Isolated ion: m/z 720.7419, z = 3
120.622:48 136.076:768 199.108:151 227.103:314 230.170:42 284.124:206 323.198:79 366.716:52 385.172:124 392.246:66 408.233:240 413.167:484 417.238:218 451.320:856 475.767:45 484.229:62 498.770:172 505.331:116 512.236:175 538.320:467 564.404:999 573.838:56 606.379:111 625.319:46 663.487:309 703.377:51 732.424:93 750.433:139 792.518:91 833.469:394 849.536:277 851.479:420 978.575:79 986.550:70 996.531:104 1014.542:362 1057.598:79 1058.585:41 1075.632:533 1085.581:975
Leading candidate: [TMTpro]-SITGSTYAPEGEVLK[TMTpro], very strong, 99%
Monoisotopic mass: 2159.1971 Da | Cleavages seen: 12 of 14 | Protein: Sarcoplasmic/endoplasmic reticulum calcium ATPase 1 (ATP2A1, O14983) | Taxon: Homo sapiens | Measured neutral mass: 2159.204 Da | Peptide ends: one end was not made by the enzyme | Stretches of unproven order: G4-S5, E12-V13
Matched peaks: 451.320 [y1], 564.404 [y2], 792.518 [y4], 849.536 [y5], 978.575 [y6], 1075.632 [y7], 538.320 [y7^2], 573.838 [y8^2], 392.246 [b1], 505.331 [b2], 606.379 [b3], 750.433 [b5], 851.479 [b6], 1014.542 [b7], 1085.581 [b8], 732.424 [b5-H2O], 833.469 [b6-H2O], 996.531 [b7-H2O], 986.550 [a7], 1057.598 [a8], 199.108 [int. PE-CO], 227.103 [int. PE], 284.124 [int. PEG], 413.167 [int. PEGE], 512.236 [int. PEGEV], 625.319 [int. PEGEVL], 136.076 [immonium Y], 1058.585 [a8 isotope]

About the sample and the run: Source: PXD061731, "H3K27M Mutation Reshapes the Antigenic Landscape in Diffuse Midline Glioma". Species: Homo sapiens. Sample conditions: strain: BT245; material: cells; genotype: H3K27M mutant (parental); health: diffuse midline glioma, H3K27-altered; treatment: untreated; medium: tumour stem medium; extract: HLA class I immunoprecipitation (W6/32). Protein digestion was performed with trypsin. Instrument: Orbitrap Exploris 480, HCD.